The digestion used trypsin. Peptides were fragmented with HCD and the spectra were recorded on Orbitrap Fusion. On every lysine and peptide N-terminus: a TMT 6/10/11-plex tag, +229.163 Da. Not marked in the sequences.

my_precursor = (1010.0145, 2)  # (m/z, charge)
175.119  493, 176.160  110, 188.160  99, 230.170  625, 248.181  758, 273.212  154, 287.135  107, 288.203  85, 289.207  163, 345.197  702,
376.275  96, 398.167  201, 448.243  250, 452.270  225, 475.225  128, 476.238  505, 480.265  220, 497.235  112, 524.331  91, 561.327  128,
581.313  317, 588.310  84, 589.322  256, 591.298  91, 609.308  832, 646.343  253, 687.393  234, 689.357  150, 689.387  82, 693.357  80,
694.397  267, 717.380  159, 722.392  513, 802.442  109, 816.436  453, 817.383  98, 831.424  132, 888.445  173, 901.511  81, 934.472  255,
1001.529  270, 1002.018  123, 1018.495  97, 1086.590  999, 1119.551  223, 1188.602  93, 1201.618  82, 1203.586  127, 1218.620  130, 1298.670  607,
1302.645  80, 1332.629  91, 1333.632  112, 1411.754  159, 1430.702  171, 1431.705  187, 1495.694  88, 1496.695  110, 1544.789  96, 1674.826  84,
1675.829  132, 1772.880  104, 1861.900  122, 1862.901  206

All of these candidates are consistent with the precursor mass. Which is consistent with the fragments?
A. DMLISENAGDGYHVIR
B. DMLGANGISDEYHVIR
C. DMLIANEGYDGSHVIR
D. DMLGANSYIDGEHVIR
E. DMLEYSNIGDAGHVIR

Choose B, DMLGANGISDEYHVIR. Number of matched b and y ions: 11 for A, 21 for B, 9 for C, 14 for D and 9 for E.

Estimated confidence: high
Assigned peaks: 175.12 y1, 230.17 cleaved tag, 288.20 y2, 345.20 b1, 448.24 a2, 476.24 b2, 524.33 y4, 561.33 a3, 589.32 b3, 646.34 b4, 687.39 y5, 689.39 a5, 717.38 b5, 816.44 y6, 831.42 b6, 888.45 b7, 1001.53 b8, 1018.50 y8, 1188.60 y10, 1203.59 b10, 1302.65 y11, 1332.63 b11, 1333.63 b11 isotope, 1430.70 y13, 1431.71 y13 isotope, 1495.69 b12, 1496.70 b12 isotope, 1674.83 y15, 1675.83 y15 isotope